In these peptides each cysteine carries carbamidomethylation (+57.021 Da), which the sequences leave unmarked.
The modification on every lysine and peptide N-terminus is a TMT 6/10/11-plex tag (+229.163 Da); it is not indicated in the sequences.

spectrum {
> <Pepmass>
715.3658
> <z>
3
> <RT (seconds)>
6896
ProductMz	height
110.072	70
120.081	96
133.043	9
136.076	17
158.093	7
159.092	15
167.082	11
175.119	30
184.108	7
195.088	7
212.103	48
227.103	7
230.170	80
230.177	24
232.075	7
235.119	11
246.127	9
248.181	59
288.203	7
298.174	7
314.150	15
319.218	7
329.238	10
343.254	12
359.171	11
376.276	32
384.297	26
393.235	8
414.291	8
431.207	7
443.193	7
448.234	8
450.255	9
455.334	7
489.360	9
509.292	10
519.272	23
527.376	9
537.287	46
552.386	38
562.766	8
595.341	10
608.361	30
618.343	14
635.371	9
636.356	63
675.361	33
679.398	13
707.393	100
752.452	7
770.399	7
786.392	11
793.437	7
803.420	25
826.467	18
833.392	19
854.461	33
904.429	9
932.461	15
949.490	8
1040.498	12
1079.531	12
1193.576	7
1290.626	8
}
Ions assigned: 175.12 y1 +R, 288.20 y2 +L, 448.23 y3 +C, 519.27 y4 +A, 618.34 y5 +V, 675.36 y6 +G, 803.42 y7 +Q, 932.46 y8 +E, 1079.53 y9 +F, 1193.58 y10 +N, 1290.63 y11 +P, 393.24 b1 +Y, 450.26 b2 +G, 537.29 b3 +S, 636.36 b4 +V, 707.39 b5 +A, 854.46 b6 +F, 158.09 y1-17, 431.21 y3-17, 786.39 y7-17, 509.29 a3, 608.36 a4, 679.40 a5, 826.47 a6, 184.11 internal-PN-28, 212.10 internal-PN, 232.08 internal-AC, 359.17 internal-FPN, 120.08 imm(F), 133.04 imm(C(cam)), 136.08 imm(Y), 230.17 tag ion
ID: YGSVAFPNFEQGVACLR
Confidence: high
Modifications: only the fixed ones; Chemical formula: C94[13C]4H147N24[15N]O27S; Theoretical neutral mass: 2143.0723 Da; Mass error: +1.5 ppm; Intensity explained: 62%; Source protein: Alkyldihydroxyacetonephosphate synthase, peroxisomal (AGPS, O00116); Protein positions: 390-406; Species: Homo sapiens

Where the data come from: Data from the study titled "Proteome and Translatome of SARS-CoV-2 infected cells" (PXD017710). The sample was taken from Homo sapiens. Sample details: run type: fraction series; material: cells; fraction: 6. Digest: trypsin. Fragmentation by HCD; spectra measured on Q Exactive HF.